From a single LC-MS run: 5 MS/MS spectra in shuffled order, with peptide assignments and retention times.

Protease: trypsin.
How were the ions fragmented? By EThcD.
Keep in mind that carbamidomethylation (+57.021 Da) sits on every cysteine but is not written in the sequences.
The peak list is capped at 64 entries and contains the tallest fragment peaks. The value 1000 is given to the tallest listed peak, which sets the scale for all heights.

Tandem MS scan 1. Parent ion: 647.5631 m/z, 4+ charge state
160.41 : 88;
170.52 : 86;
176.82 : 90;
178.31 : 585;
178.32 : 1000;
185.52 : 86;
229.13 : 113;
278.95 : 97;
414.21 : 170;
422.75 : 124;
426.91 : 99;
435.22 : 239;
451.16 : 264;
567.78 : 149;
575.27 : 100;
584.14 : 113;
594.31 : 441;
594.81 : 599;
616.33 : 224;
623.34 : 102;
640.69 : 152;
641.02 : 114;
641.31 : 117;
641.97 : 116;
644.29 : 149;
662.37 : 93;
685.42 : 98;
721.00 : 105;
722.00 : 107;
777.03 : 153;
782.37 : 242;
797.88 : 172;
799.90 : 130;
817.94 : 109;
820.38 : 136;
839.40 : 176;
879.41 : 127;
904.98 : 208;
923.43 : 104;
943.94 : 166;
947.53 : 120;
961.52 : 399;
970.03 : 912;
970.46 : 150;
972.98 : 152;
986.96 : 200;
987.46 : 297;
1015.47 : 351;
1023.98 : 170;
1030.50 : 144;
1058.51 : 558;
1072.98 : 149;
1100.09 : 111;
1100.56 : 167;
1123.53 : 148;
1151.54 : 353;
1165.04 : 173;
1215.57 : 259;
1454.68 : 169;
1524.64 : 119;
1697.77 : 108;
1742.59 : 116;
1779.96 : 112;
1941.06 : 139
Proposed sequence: LELADGSQYQGQFAHGKPNGEGQR
Conf.: 99%
Peak identities:
160.41 : 88 "n/a";
170.52 : 86 "n/a";
176.82 : 90 "n/a";
178.31 : 585 "n/a";
178.32 : 1000 "n/a";
185.52 : 86 "n/a";
229.13 : 113 "n/a";
278.95 : 97 "n/a";
414.21 : 170 "n/a";
422.75 : 124 "n/a";
426.91 : 99 "n/a";
435.22 : 239 "z8 2+";
451.16 : 264 "n/a";
567.78 : 149 "z11 2+";
575.27 : 100 "n/a";
584.14 : 113 "n/a";
594.31 : 441 "n/a";
594.81 : 599 "n/a";
616.33 : 224 "c6";
623.34 : 102 "n/a";
640.69 : 152 "n/a";
641.02 : 114 "n/a";
641.31 : 117 "z12 2+";
641.97 : 116 "n/a";
644.29 : 149 "z6";
662.37 : 93 "n/a";
685.42 : 98 "n/a";
721.00 : 105 "y20 3+";
722.00 : 107 "n/a";
777.03 : 153 "z22 3+";
782.37 : 242 "y22 3+";
797.88 : 172 "z15 2+";
799.90 : 130 "n/a";
817.94 : 109 "n/a";
820.38 : 136 "n/a";
839.40 : 176 "n/a";
879.41 : 127 "z16 2+";
904.98 : 208 "n/a";
923.43 : 104 "n/a";
943.94 : 166 "n/a";
947.53 : 120 "n/a";
961.52 : 399 "n/a";
970.03 : 912 "n/a";
970.46 : 150 "n/a";
972.98 : 152 "c18 2+";
986.96 : 200 "z18 2+";
987.46 : 297 "z18 2+ iso1";
1015.47 : 351 "z19 2+";
1023.98 : 170 "n/a";
1030.50 : 144 "n/a";
1058.51 : 558 "c20 2+";
1072.98 : 149 "z20 2+";
1100.09 : 111 "n/a";
1100.56 : 167 "n/a";
1123.53 : 148 "n/a";
1151.54 : 353 "c22 2+";
1165.04 : 173 "z22 2+";
1215.57 : 259 "c23 2+";
1454.68 : 169 "c13";
1524.64 : 119 "n/a";
1697.77 : 108 "n/a";
1742.59 : 116 "n/a";
1779.96 : 112 "n/a";
1941.06 : 139 "n/a"
Eluted at 50.1 min

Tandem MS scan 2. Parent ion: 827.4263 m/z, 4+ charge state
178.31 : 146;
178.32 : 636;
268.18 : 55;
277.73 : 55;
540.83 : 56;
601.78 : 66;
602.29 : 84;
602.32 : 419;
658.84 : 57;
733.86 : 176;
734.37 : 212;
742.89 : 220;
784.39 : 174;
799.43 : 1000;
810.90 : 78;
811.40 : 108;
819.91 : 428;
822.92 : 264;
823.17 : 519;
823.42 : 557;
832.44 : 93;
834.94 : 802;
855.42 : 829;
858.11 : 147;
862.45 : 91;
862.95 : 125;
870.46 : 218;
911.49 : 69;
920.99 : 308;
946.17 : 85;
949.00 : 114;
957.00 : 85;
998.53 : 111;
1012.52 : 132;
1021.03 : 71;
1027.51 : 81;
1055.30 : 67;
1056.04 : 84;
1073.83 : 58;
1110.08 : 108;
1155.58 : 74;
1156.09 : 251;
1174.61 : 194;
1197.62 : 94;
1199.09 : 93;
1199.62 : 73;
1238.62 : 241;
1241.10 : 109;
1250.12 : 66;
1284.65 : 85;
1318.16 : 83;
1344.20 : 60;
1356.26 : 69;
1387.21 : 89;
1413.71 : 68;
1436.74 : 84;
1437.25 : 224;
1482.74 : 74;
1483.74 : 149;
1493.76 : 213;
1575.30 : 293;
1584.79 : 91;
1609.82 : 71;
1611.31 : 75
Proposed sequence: VIDNTLHTSQASQATAAPAPARQELPSVNYR
Conf.: 99%
Peak identities:
178.31 : 146 "n/a";
178.32 : 636 "n/a";
268.18 : 55 "n/a";
277.73 : 55 "n/a";
540.83 : 56 "n/a";
601.78 : 66 "n/a";
602.29 : 84 "n/a";
602.32 : 419 "n/a";
658.84 : 57 "z11 2+";
733.86 : 176 "b14 2+";
734.37 : 212 "b14 2+ iso1";
742.89 : 220 "z13 2+";
784.39 : 174 "b15 2+";
799.43 : 1000 "y14 2+";
810.90 : 78 "b16-H2O 2+";
811.40 : 108 "b16-NH3 2+";
819.91 : 428 "b16 2+";
822.92 : 264 "precursor-H2O 4+";
823.17 : 519 "precursor-NH3 4+";
823.42 : 557 "precursor-NH3 4+ iso1";
832.44 : 93 "z7";
834.94 : 802 "y15 2+";
855.42 : 829 "b17 2+";
858.11 : 147 "b25 3+";
862.45 : 91 "z16 2+";
862.95 : 125 "z16 2+ iso1";
870.46 : 218 "y16 2+";
911.49 : 69 "c8";
920.99 : 308 "y17 2+";
946.17 : 85 "n/a";
949.00 : 114 "n/a";
957.00 : 85 "n/a";
998.53 : 111 "c9";
1012.52 : 132 "z19 2+";
1021.03 : 71 "n/a";
1027.51 : 81 "n/a";
1055.30 : 67 "n/a";
1056.04 : 84 "z20 2+";
1073.83 : 58 "n/a";
1110.08 : 108 "c22 2+";
1155.58 : 74 "z22 2+";
1156.09 : 251 "n/a";
1174.61 : 194 "n/a";
1197.62 : 94 "c11";
1199.09 : 93 "z23 2+";
1199.62 : 73 "n/a";
1238.62 : 241 "c24 2+";
1241.10 : 109 "n/a";
1250.12 : 66 "n/a";
1284.65 : 85 "c12";
1318.16 : 83 "z25 2+";
1344.20 : 60 "n/a";
1356.26 : 69 "n/a";
1387.21 : 89 "c27 2+";
1413.71 : 68 "n/a";
1436.74 : 84 "c28 2+";
1437.25 : 224 "c28 2+ iso1";
1482.74 : 74 "c14-H";
1483.74 : 149 "c14";
1493.76 : 213 "c29 2+";
1575.30 : 293 "c30 2+";
1584.79 : 91 "c15";
1609.82 : 71 "n/a";
1611.31 : 75 "n/a"
Eluted at 68.7 min

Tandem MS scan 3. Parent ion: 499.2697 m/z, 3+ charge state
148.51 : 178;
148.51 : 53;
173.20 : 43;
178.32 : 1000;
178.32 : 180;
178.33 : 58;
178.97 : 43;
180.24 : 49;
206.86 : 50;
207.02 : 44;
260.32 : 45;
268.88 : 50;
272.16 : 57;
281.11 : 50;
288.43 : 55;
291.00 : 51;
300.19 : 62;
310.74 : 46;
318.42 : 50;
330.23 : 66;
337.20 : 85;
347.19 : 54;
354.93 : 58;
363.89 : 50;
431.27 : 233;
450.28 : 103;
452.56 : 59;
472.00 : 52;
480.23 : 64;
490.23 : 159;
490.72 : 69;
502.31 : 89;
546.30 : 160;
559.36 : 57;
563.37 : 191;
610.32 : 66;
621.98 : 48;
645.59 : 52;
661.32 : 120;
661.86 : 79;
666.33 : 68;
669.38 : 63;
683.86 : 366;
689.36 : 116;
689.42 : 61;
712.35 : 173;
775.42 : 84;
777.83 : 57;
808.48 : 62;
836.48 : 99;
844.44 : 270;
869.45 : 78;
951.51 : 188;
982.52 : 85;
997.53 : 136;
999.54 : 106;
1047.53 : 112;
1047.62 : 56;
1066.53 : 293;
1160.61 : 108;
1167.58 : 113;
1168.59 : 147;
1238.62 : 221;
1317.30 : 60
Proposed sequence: RYLLCLDDTAKK
Conf.: 99%
Peak identities:
148.51 : 178 "n/a";
148.51 : 53 "n/a";
173.20 : 43 "n/a";
178.32 : 1000 "n/a";
178.32 : 180 "n/a";
178.33 : 58 "n/a";
178.97 : 43 "n/a";
180.24 : 49 "n/a";
206.86 : 50 "n/a";
207.02 : 44 "n/a";
260.32 : 45 "n/a";
268.88 : 50 "n/a";
272.16 : 57 "n/a";
281.11 : 50 "n/a";
288.43 : 55 "n/a";
291.00 : 51 "n/a";
300.19 : 62 "n/a";
310.74 : 46 "n/a";
318.42 : 50 "n/a";
330.23 : 66 "z3";
337.20 : 85 "c2";
347.19 : 54 "n/a";
354.93 : 58 "n/a";
363.89 : 50 "n/a";
431.27 : 233 "z4";
450.28 : 103 "c3";
452.56 : 59 "n/a";
472.00 : 52 "n/a";
480.23 : 64 "n/a";
490.23 : 159 "n/a";
490.72 : 69 "n/a";
502.31 : 89 "n/a";
546.30 : 160 "z5";
559.36 : 57 "n/a";
563.37 : 191 "c4";
610.32 : 66 "n/a";
621.98 : 48 "n/a";
645.59 : 52 "n/a";
661.32 : 120 "n/a";
661.86 : 79 "n/a";
666.33 : 68 "n/a";
669.38 : 63 "n/a";
683.86 : 366 "c11 2+";
689.36 : 116 "n/a";
689.42 : 61 "n/a";
712.35 : 173 "n/a";
775.42 : 84 "z7+H";
777.83 : 57 "n/a";
808.48 : 62 "n/a";
836.48 : 99 "c6";
844.44 : 270 "n/a";
869.45 : 78 "n/a";
951.51 : 188 "c7";
982.52 : 85 "n/a";
997.53 : 136 "n/a";
999.54 : 106 "n/a";
1047.53 : 112 "z9";
1047.62 : 56 "n/a";
1066.53 : 293 "c8";
1160.61 : 108 "z10";
1167.58 : 113 "c9";
1168.59 : 147 "c9 iso1";
1238.62 : 221 "c10";
1317.30 : 60 "n/a"
Eluted at 39.4 min

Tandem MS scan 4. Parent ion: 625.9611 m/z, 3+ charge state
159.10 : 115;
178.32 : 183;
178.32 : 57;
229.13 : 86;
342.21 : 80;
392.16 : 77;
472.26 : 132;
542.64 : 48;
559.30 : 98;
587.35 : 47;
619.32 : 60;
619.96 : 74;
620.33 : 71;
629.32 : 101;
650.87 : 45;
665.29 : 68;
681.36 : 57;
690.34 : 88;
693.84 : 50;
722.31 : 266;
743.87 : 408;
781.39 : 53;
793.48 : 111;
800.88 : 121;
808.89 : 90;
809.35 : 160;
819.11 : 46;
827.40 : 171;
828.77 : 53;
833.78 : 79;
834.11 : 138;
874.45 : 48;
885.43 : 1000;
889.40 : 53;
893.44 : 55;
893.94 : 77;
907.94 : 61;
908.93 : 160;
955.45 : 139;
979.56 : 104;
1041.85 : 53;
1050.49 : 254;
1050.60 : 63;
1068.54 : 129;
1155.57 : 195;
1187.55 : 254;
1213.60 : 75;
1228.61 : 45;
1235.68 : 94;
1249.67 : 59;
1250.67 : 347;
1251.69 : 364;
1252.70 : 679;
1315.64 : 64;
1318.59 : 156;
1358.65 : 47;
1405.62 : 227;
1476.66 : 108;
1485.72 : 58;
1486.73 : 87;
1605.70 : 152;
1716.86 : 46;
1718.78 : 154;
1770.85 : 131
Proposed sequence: CVDSVSGSLQHMSAELR
Conf.: 99%
Peak identities:
159.10 : 115 "z1";
178.32 : 183 "n/a";
178.32 : 57 "n/a";
229.13 : 86 "n/a";
342.21 : 80 "n/a";
392.16 : 77 "c3";
472.26 : 132 "z4";
542.64 : 48 "n/a";
559.30 : 98 "z5";
587.35 : 47 "n/a";
619.32 : 60 "n/a";
619.96 : 74 "precursor-H2O 3+";
620.33 : 71 "n/a";
629.32 : 101 "n/a";
650.87 : 45 "n/a";
665.29 : 68 "c6";
681.36 : 57 "n/a";
690.34 : 88 "z6";
693.84 : 50 "n/a";
722.31 : 266 "c7";
743.87 : 408 "n/a";
781.39 : 53 "n/a";
793.48 : 111 "n/a";
800.88 : 121 "z15 2+";
808.89 : 90 "y15 2+";
809.35 : 160 "c8";
819.11 : 46 "n/a";
827.40 : 171 "z7";
828.77 : 53 "n/a";
833.78 : 79 "n/a";
834.11 : 138 "n/a";
874.45 : 48 "n/a";
885.43 : 1000 "n/a";
889.40 : 53 "n/a";
893.44 : 55 "n/a";
893.94 : 77 "n/a";
907.94 : 61 "n/a";
908.93 : 160 "n/a";
955.45 : 139 "z8";
979.56 : 104 "n/a";
1041.85 : 53 "n/a";
1050.49 : 254 "c10";
1050.60 : 63 "n/a";
1068.54 : 129 "z9";
1155.57 : 195 "z10";
1187.55 : 254 "c11";
1213.60 : 75 "z11+H";
1228.61 : 45 "y11";
1235.68 : 94 "n/a";
1249.67 : 59 "n/a";
1250.67 : 347 "n/a";
1251.69 : 364 "n/a";
1252.70 : 679 "n/a";
1315.64 : 64 "y12";
1318.59 : 156 "c12";
1358.65 : 47 "n/a";
1405.62 : 227 "c13";
1476.66 : 108 "c14";
1485.72 : 58 "z14";
1486.73 : 87 "z14+H";
1605.70 : 152 "c15";
1716.86 : 46 "n/a";
1718.78 : 154 "c16";
1770.85 : 131 "n/a"
Eluted at 75.0 min

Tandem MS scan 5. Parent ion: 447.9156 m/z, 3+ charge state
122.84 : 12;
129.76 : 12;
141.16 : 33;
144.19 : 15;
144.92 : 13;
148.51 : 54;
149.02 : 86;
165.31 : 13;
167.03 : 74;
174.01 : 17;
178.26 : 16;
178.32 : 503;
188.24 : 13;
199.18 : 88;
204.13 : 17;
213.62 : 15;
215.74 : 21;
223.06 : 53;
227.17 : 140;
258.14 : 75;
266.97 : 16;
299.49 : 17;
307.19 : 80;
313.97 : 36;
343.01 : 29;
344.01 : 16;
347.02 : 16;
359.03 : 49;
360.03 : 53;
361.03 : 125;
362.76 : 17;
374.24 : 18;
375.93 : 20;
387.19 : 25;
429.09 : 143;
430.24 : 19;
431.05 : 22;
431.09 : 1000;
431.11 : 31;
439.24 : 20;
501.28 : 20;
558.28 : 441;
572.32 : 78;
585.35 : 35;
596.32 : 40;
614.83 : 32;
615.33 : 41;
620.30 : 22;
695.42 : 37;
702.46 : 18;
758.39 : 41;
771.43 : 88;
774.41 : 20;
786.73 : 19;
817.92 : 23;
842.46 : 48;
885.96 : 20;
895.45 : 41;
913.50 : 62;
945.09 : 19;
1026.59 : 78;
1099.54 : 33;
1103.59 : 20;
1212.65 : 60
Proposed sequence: IIFGHWAALEGK
Conf.: 85%
Also possible: ILFGHWAALEGK, probability 10%
The I/L forms fit the peaks equally well.
Peak identities under the best match:
122.84 : 12 "n/a";
129.76 : 12 "n/a";
141.16 : 33 "n/a";
144.19 : 15 "n/a";
144.92 : 13 "n/a";
148.51 : 54 "n/a";
149.02 : 86 "n/a";
165.31 : 13 "n/a";
167.03 : 74 "n/a";
174.01 : 17 "n/a";
178.26 : 16 "n/a";
178.32 : 503 "n/a";
188.24 : 13 "n/a";
199.18 : 88 "a2";
204.13 : 17 "y2";
213.62 : 15 "n/a";
215.74 : 21 "n/a";
223.06 : 53 "n/a";
227.17 : 140 "b2";
258.14 : 75 "n/a";
266.97 : 16 "n/a";
299.49 : 17 "n/a";
307.19 : 80 "n/a";
313.97 : 36 "n/a";
343.01 : 29 "n/a";
344.01 : 16 "n/a";
347.02 : 16 "n/a";
359.03 : 49 "n/a";
360.03 : 53 "n/a";
361.03 : 125 "n/a";
362.76 : 17 "n/a";
374.24 : 18 "b3";
375.93 : 20 "n/a";
387.19 : 25 "n/a";
429.09 : 143 "n/a";
430.24 : 19 "z4";
431.05 : 22 "n/a";
431.09 : 1000 "n/a";
431.11 : 31 "n/a";
439.24 : 20 "n/a";
501.28 : 20 "z5";
558.28 : 441 "y10 2+";
572.32 : 78 "z6";
585.35 : 35 "c5";
596.32 : 40 "n/a";
614.83 : 32 "y11 2+";
615.33 : 41 "y11 2+ iso1";
620.30 : 22 "n/a";
695.42 : 37 "n/a";
702.46 : 18 "n/a";
758.39 : 41 "z7";
771.43 : 88 "c6";
774.41 : 20 "y7";
786.73 : 19 "n/a";
817.92 : 23 "n/a";
842.46 : 48 "c7";
885.96 : 20 "n/a";
895.45 : 41 "z8";
913.50 : 62 "c8";
945.09 : 19 "n/a";
1026.59 : 78 "c9";
1099.54 : 33 "z10";
1103.59 : 20 "n/a";
1212.65 : 60 "c11"
Eluted at 82.8 min